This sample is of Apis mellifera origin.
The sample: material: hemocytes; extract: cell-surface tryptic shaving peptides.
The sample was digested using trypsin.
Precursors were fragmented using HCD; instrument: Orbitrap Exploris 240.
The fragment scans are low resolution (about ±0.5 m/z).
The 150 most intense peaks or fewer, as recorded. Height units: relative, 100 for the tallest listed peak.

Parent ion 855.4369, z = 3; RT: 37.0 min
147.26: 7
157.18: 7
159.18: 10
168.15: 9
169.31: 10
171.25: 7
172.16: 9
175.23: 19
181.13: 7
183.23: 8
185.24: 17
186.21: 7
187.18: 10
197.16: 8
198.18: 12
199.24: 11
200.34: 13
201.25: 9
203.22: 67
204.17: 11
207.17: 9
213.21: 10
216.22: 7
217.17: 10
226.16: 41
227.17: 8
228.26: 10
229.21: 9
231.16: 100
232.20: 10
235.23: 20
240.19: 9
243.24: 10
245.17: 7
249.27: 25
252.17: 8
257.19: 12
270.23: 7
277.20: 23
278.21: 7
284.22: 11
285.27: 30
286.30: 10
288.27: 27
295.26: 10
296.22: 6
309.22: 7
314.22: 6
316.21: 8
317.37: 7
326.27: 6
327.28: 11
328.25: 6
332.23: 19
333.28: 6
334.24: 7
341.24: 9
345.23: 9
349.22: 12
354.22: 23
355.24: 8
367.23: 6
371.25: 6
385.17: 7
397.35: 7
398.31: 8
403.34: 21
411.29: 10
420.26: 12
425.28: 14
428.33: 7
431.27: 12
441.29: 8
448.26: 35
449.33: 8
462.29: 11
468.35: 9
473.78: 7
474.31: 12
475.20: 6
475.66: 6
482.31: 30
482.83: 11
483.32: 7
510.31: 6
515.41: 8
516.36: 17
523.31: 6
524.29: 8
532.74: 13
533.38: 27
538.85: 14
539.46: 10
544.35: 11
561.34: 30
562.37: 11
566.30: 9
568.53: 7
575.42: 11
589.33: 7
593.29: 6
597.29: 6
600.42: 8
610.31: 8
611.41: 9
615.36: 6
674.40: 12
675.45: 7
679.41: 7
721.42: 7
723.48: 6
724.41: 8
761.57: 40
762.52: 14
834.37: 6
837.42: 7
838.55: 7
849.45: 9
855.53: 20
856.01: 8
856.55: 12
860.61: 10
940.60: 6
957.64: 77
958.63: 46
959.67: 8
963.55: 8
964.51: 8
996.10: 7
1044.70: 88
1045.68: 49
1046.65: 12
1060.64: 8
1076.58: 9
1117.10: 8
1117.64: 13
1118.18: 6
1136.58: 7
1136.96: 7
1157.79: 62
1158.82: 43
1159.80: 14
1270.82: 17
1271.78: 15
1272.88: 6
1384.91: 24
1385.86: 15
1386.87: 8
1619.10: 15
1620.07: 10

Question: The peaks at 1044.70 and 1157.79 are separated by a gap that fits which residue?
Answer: A gap of 113.09 fits leucine or isoleucine (L/I), residue mass 113.08.

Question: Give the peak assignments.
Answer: 175.23 y1, 288.27 y2, 474.31 y4, 561.34 y5, 674.40 y6, 860.61 y8, 957.64 y9, 1044.70 y10, 1157.79 y11, 1270.82 y12, 1384.91 y13, 1619.10 y15, 1117.10 y21^2, 231.16 b2, 332.23 b3, 157.18 y1-H2O, 544.35 y5-NH3, 213.21 b2-H2O, 314.22 b3-H2O, 411.29 b4-H2O, 203.22 a2, 761.57 y7 or y14^2, 562.37 y5 M+1, 958.63 y9 M+1, 1045.68 y10 M+1, 1158.82 y11 M+1, 1271.78 y12 M+1, 1385.86 y13 M+1, 1620.07 y15 M+1

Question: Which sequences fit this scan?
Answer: TETPQQSSSPHNIISPVSLSGELR (0.99)